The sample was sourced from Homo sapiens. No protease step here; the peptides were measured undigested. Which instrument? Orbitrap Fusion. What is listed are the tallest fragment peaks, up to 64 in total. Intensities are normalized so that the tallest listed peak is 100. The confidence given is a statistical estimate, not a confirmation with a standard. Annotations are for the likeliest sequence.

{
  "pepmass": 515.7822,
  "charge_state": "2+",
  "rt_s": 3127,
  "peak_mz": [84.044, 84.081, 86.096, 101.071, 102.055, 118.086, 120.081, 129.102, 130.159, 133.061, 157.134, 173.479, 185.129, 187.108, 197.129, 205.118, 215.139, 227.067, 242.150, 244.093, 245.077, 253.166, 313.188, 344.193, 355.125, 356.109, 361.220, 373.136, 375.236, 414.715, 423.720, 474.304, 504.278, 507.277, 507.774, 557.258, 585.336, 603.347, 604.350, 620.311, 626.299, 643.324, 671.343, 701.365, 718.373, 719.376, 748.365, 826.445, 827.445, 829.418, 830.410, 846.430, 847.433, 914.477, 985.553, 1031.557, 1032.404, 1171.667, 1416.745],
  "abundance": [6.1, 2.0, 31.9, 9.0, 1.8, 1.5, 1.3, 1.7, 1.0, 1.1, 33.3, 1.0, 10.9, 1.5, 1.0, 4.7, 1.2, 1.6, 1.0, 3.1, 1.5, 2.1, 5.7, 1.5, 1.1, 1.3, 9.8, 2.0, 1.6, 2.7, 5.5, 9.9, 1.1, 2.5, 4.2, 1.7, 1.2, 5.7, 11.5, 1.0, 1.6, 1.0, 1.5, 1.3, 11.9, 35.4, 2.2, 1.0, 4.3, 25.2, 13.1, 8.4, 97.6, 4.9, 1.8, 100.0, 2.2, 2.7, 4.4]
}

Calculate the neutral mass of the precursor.
Mass (neutral) 1029.550 Da, computed as (m/z − 1.00728) × 2.

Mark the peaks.
118.086 -> y1, 205.118 -> y2, 361.220 -> y3, 474.304 -> y4, 603.347 -> y5, 718.373 -> y6, 846.430 -> y7, 423.720 -> y7++, 185.129 -> b2, 313.188 -> b3, 557.258 -> b5, 826.445 -> b7, 187.108 -> y2-H2O, 344.193 -> y3-NH3, 585.336 -> y5-H2O, 414.715 -> y7-H2O++, 157.134 -> a2, 355.125 -> QDE-H2O internal, 373.136 -> QDE internal, 84.044 -> imm. E-H2O, 86.096 -> imm. L/I, 101.071 -> imm. Q, 102.055 -> imm. E

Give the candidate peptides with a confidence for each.
AIQDEIRSV (prob. 99%)